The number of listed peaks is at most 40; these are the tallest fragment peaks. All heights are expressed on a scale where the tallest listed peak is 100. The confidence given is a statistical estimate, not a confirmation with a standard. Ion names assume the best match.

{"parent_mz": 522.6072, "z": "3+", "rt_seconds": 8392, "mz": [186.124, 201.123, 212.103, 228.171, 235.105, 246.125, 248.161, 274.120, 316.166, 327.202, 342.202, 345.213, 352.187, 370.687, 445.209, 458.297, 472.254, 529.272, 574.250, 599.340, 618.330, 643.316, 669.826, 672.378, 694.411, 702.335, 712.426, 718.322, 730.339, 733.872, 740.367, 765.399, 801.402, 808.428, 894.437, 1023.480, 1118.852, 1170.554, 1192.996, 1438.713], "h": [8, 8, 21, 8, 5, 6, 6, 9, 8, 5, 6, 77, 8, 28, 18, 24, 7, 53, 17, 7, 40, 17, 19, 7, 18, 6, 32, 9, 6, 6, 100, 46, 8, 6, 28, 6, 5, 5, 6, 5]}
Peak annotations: b2+ at 228.171, y2+ at 248.161, internal-PAF at 316.166, y3-H2O+ at 327.202, y3+ at 345.213, internal-PAFE at 445.209, y4+ at 458.297, internal-PAFEE at 574.250, y5+ at 618.330, y11++ at 669.826, b6+ at 672.378, y12++ at 733.872, y6+ at 765.399, y7+ at 894.437, y8+ at 1023.480, y9+ at 1170.554
Hits:
- VKPAFEEFC[Carbamidomethyl]LPTK (prob. 99%)
Formula: C73H112N16O20S | Precursor mass error: +2.4 ppm | Intensity explained: 45% | Backbone bonds with an ion: 10 of 12 | Order not shown by the fragments: P3-A4, T12-K13

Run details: The sample originates from Homo sapiens. Conditions of this sample: material: cell lysate tryptic digest; method: 1D RP UHPLC-MS/MS, 360 min gradient. Ions fragmented via HCD.